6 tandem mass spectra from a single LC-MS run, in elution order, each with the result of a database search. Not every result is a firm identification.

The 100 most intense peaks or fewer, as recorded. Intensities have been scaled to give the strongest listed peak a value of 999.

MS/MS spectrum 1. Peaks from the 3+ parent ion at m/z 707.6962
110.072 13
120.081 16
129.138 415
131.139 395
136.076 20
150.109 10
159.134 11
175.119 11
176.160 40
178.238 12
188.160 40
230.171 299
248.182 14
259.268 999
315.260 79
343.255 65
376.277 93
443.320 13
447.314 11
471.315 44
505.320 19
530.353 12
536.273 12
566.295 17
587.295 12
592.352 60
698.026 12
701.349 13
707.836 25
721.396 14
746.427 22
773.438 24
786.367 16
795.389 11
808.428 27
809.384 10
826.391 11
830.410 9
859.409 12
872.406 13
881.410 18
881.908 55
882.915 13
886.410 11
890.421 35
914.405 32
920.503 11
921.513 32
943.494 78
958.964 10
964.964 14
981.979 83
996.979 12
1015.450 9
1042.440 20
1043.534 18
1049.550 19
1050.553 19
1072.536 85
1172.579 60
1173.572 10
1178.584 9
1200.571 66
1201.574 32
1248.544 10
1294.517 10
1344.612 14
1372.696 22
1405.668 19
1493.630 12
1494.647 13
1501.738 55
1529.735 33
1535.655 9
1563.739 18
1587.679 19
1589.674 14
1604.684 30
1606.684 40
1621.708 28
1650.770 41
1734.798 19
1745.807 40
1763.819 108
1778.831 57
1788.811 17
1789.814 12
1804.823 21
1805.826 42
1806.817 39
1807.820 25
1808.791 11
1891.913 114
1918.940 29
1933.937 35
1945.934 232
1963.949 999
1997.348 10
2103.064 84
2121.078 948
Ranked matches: {"(+229.16)-LQSGTGFEELSESEK(+229.16) with a sodium ion in place of a proton (+21.982 Da); the site is not settled": "high"}
Peak labels: y1 = 376.277; y2 = 505.320; y3 = 592.352; y4 = 721.396; y5 = 808.428; y6 = 921.513; y7 = 1072.536; y10 = 1405.668; y12 = 1563.739; y13 = 1650.770; y14 = 1778.831; b1 = 343.255; b2 = 471.315; b6 = 773.438; b7 = 920.503; b8 = 1049.550; b9 = 1200.571; b12 = 1529.735; b14 = 1745.807; y14-NH3^2+ = 881.410; a1 = 315.260; a2 = 443.320; a3 = 530.353; a9 = 1172.579; a12 = 1501.738; precursor = 2121.078; immonium F = 120.081; tag ion = 230.171; tag reporter = 129.138; tag reporter = 131.139; b8 M+1 = 1050.553; a9 M+1 = 1173.572; b9 M+1 = 1201.574

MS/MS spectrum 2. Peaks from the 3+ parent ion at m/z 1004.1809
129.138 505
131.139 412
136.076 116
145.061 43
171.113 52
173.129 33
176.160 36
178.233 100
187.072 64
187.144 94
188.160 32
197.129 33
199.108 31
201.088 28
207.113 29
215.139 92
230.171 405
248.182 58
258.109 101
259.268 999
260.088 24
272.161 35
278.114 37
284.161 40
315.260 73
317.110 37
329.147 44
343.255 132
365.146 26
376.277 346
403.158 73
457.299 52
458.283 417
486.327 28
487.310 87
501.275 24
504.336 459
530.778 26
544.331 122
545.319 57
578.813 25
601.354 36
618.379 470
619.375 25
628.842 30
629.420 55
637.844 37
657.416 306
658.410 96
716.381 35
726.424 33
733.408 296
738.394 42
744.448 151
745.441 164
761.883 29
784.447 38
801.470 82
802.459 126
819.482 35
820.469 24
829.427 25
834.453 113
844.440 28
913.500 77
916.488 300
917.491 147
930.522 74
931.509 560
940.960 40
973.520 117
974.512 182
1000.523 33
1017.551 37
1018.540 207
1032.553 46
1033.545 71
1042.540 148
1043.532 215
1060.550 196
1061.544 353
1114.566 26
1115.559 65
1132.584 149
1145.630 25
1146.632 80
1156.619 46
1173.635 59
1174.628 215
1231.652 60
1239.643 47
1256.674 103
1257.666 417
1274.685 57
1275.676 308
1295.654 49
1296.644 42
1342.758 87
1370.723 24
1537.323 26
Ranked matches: {"(+229.16)-INSISGN(+0.98)GSITIGEAAYNSPTN(+0.98)NQK(+229.16)": "high", "(+229.16)-INSISGN(+0.98)GSITIGEAAYNSPTNN(+0.98)QK(+229.16)": "very low"}
The fragments leave the site open.
Theoretical neutral mass: 3009.5297 Da
Precursor mass error: -2.9 ppm
Intensity explained: 62%
Peak labels, assuming the first: y1 = 376.277; y2 = 504.336; y3 = 618.379; y4 = 733.408; y5 = 834.453; y6 = 931.509; y7 = 1018.540; y8 = 1132.584; y9 = 1295.654; b1 = 343.255; b2 = 457.299; b3 = 544.331; b4 = 657.416; b5 = 744.448; b6 = 801.470; b8 = 973.520; b9 = 1060.550; b10 = 1173.635; b11 = 1274.685; y2-H2O = 486.327; y2-NH3 = 487.310; y3-NH3 = 601.354; y4-NH3 = 716.381; y6-H2O = 913.500; y7-H2O = 1000.523; y8-H2O = 1114.566; y8-NH3 = 1115.559; b6-NH3 = 784.447; b9-H2O = 1042.540; b9-NH3 = 1043.532; b10-NH3 = 1156.619; b11-H2O = 1256.674; b11-NH3 = 1257.666; a1 = 315.260; a4 = 629.420; a9 = 1032.553; int. SG = 145.061; int. IG = 171.113; int. GE = 187.072; int. IT-CO = 187.144; int. IT-H2O = 197.129; int. PT = 199.108; int. EA = 201.088; int. IT = 215.139; int. GEA = 258.109; int. SGN(+0.98) = 260.088; int. TIG = 272.161; int. YN = 278.114; int. SGN(+0.98)G = 317.110; int. GEAA = 329.147; int. YNS = 365.146; immonium Y = 136.076; tag ion = 230.171; tag reporter = 129.138; tag reporter = 131.139

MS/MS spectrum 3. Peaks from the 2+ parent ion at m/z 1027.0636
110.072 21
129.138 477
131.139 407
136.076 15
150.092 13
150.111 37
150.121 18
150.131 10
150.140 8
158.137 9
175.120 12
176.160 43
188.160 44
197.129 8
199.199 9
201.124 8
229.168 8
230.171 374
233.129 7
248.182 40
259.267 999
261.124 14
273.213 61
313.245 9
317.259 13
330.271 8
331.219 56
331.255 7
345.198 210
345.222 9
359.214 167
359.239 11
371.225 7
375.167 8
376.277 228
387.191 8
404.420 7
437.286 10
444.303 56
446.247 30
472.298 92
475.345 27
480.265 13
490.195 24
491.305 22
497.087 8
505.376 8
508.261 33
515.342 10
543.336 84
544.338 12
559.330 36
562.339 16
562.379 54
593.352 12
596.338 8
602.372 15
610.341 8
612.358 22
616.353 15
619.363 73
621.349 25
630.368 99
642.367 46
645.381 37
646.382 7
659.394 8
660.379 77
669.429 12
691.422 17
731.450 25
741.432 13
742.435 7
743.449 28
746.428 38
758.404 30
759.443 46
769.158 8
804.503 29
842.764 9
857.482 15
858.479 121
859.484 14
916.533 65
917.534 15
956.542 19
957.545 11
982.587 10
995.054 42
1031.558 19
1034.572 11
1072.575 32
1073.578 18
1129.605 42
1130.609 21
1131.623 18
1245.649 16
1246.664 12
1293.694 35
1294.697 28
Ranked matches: {"(+229.16)-N(+0.98)TITVPYNDLESVK(+229.16) as its M+1 isotope": "high"}
Theoretical neutral mass: 2051.1192 Da
Intensity explained: 43%
Peak labels: y1 = 376.277; y2 = 475.345; y3 = 562.379; y4 = 691.422; y5 = 804.503; y9 = 1293.694; b1 = 345.198; b2 = 446.247; b3 = 559.330; b4 = 660.379; b5 = 759.443; b4-H2O = 642.367; b5-H2O = 741.432; a5 = 731.450; int. PYN = 375.167; int. PYND = 490.195; immonium Y = 136.076; tag ion = 230.171; tag reporter = 129.138; tag reporter = 131.139; b5-H2O M+1 = 742.435; y9 M+1 = 1294.697

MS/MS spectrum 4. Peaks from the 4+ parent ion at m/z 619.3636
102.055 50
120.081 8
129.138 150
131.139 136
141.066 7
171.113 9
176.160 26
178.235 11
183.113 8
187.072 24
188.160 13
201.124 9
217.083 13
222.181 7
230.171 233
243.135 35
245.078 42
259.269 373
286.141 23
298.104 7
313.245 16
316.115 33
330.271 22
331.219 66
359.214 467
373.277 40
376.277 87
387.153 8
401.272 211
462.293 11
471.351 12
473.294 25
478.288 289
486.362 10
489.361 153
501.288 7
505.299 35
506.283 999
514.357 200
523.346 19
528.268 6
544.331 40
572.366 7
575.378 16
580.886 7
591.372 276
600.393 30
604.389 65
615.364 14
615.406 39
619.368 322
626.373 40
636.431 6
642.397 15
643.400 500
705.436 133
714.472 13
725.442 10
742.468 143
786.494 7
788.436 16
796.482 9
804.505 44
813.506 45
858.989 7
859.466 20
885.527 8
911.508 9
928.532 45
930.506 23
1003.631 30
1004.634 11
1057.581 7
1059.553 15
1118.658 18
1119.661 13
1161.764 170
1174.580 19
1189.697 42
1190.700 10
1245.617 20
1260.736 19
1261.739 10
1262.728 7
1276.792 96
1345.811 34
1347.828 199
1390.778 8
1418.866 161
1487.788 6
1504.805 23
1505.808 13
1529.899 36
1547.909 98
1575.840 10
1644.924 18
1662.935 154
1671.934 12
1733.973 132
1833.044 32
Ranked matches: {"(+229.16)-K(+42.01)LEVADEAADK(+229.16)VTDLK(+229.16)": "low"}
Peak labels: y1 = 376.277; y2 = 489.361; y3 = 604.389; y4 = 705.436; y5 = 804.505; y6 = 1161.764; y7 = 1276.792; y8 = 1347.828; y9 = 1418.866; y10 = 1547.909; y11 = 1662.935; y12 = 1733.973; y13 = 1833.044; y2-H2O = 471.351; y5-H2O = 786.494; y10-H2O = 1529.899; y11-H2O = 1644.924; precursor^4+ = 619.368; int. VAD = 286.141; int. ADE-H2O = 298.104; int. ADE = 316.115; int. ADEA = 387.153; int. ADK(+229.16) = 544.331; int. DK(+229.16)V = 572.366; int. AADK(+229.16) = 615.364; int. ADK(+229.16)V = 643.400; immonium E = 102.055; tag ion = 230.171; tag reporter = 129.138; tag reporter = 131.139

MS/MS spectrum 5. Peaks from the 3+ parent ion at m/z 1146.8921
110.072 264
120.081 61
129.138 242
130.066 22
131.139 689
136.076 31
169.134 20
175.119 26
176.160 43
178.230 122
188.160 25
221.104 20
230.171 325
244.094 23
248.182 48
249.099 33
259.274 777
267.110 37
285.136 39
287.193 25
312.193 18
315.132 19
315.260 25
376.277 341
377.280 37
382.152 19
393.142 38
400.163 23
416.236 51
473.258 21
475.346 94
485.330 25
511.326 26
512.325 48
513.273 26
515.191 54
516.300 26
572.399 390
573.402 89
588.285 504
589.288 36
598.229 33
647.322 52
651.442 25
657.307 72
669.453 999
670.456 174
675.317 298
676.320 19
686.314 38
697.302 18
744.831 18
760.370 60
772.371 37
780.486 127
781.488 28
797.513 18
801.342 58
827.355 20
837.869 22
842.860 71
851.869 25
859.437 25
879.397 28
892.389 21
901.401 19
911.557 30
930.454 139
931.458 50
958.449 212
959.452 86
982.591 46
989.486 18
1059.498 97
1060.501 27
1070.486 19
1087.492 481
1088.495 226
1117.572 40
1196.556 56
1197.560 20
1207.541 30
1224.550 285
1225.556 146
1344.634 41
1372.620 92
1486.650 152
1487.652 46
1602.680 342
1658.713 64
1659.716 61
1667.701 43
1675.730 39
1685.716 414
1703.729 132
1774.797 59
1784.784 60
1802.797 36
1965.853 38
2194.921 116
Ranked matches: {"(+229.16)-GEGDSPWEHFDDTVYGGDFLANQPPVK(+229.16) as its M+3 isotope": "very high"}
Theoretical neutral mass: 3434.6461 Da
Intensity explained: 70%
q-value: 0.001
Peak labels: y1 = 376.277; y2 = 475.346; y3 = 572.399; y4 = 669.453; y5 = 797.513; y6 = 911.557; y7 = 982.591; b1 = 287.193; b2 = 416.236; b3 = 473.258; b4 = 588.285; b5 = 675.317; b6 = 772.371; b7 = 958.449; b8 = 1087.492; b9 = 1224.550; b10^2+ = 686.314; b11 = 1486.650; b12^2+ = 801.342; b13^2+ = 851.869; b14^2+ = 901.401; y4-H2O = 651.442; y5-NH3 = 780.486; b5-H2O = 657.307; b13-H2O^2+ = 842.860; b14-H2O^2+ = 892.389; a5 = 647.322; a7 = 930.454; a8 = 1059.498; a9 = 1196.556; int. EH-H2O = 249.099; int. EH = 267.110; int. HF = 285.136; int. YGGD = 393.142; int. HFD = 400.163; int. HFDD = 515.191; immonium H = 110.072; immonium F = 120.081; immonium Y = 136.076; tag ion = 230.171; tag reporter = 129.138; tag reporter = 131.139; y1 M+1 = 377.280; y3 M+1 = 573.402; b4 M+1 = 589.288; y4 M+1 = 670.456; b5 M+1 = 676.320; y5-NH3 M+1 = 781.488; a7 M+1 = 931.458; b7 M+1 = 959.452; a8 M+1 = 1060.501; b8 M+1 = 1088.495; a9 M+1 = 1197.560; b9 M+1 = 1225.556; b11 M+1 = 1487.652

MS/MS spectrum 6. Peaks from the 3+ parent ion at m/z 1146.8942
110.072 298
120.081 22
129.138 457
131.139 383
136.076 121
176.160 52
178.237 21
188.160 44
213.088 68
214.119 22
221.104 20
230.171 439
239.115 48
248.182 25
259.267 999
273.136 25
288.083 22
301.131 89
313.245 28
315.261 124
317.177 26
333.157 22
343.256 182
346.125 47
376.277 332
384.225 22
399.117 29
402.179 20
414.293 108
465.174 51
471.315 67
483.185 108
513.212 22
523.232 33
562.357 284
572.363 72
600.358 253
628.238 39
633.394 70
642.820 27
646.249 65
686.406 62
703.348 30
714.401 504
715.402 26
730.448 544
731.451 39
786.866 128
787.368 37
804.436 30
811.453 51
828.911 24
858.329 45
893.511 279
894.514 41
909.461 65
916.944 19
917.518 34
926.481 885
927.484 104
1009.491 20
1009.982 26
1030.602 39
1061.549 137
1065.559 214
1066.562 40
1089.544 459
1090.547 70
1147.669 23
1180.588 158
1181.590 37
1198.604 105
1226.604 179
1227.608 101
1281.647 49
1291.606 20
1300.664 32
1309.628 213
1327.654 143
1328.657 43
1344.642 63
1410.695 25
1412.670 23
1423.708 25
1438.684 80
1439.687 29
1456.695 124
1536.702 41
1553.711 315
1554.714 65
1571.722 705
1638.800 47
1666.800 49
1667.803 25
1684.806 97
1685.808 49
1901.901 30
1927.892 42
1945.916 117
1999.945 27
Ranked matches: {"(+229.16)-IAGENPDYHTEDLFNAIEN(+0.98)GDYPAWK(+229.16)": "high"}
Theoretical neutral mass: 3437.6458 Da
Precursor mass error: +4.4 ppm
Intensity explained: 81%
Peak labels: y1 = 376.277; y2 = 562.357; y3 = 633.394; y4 = 730.448; y5 = 893.511; y7 = 1065.559; y8 = 1180.588; y9 = 1309.628; b1 = 343.256; b2 = 414.293; b3 = 471.315; b4 = 600.358; b5 = 714.401; b6 = 811.453; b7 = 926.481; b8 = 1089.544; b9 = 1226.604; b10 = 1327.654; b11 = 1456.695; b12 = 1571.722; b13 = 1684.806; b15 = 1945.916; y10-NH3^2+ = 703.348; b7-NH3 = 909.461; b11-H2O = 1438.684; b12-H2O = 1553.711; b13-H2O = 1666.800; b15-H2O = 1927.892; b16-NH3 = 1999.945; a1 = 315.261; a4 = 572.363; a5 = 686.406; a8 = 1061.549; a9 = 1198.604; int. PD = 213.088; int. HT-H2O = 221.104; int. HT = 239.115; int. YH-CO = 273.136; int. N(+0.98)GD = 288.083; int. YH = 301.131; int. FNA = 333.157; int. TED = 346.125; int. YHT = 402.179; int. HTED = 483.185; int. PDYH = 513.212; immonium H = 110.072; immonium F = 120.081; immonium Y = 136.076; tag ion = 230.171; tag reporter = 129.138; tag reporter = 131.139; b5 M+1 = 715.402; y4 M+1 = 731.451; y5 M+1 = 894.514; b7 M+1 = 927.484; y7 M+1 = 1066.562; b8 M+1 = 1090.547; y8 M+1 = 1181.590; b9 M+1 = 1227.608; b10 M+1 = 1328.657; b11-H2O M+1 = 1439.687; b12-H2O M+1 = 1554.714; b13-H2O M+1 = 1667.803; b13 M+1 = 1685.808

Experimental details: The sample was prepared from Bacillus subtilis PY79. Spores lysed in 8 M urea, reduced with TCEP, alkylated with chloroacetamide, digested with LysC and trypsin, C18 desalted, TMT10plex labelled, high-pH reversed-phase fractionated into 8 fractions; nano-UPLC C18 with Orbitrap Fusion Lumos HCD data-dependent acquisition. Sample details: strain: PY79; material: mature spores; extract: high pH reversed-phase peptide fraction; fraction: 3. Digestion protease: trypsin.